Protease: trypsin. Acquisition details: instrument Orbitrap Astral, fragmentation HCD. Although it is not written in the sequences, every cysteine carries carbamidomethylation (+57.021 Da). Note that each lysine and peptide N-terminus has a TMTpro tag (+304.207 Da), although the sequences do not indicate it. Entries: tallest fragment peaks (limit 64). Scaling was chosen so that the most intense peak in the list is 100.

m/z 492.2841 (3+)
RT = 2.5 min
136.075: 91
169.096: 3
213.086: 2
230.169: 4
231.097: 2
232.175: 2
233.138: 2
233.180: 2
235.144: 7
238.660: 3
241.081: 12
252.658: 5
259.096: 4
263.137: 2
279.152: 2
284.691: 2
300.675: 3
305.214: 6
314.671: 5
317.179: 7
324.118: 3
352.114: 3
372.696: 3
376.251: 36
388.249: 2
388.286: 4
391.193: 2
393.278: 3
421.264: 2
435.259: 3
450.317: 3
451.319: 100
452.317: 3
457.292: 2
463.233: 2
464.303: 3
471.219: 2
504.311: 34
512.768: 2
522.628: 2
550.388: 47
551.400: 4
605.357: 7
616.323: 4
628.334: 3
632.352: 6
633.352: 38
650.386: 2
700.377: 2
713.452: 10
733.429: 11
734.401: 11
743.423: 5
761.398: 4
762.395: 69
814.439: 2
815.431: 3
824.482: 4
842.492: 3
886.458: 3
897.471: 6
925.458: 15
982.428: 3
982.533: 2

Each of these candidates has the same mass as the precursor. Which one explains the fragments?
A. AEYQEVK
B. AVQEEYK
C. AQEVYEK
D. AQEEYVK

Option D.

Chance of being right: 0.99
Identified fragments: 451.319 (y1); 550.388 (y2); 713.452 (y3); 842.492 (y4); 376.251 (b1); 504.311 (b2); 633.352 (b3); 762.395 (b4); 925.458 (b5); 824.482 (y4-H2O); 616.323 (b3-NH3); 605.357 (a3); 734.401 (a4); 235.144 (int(YV-CO)); 263.137 (int(YV)); 136.075 (imm. Y); 305.214 (intact tag)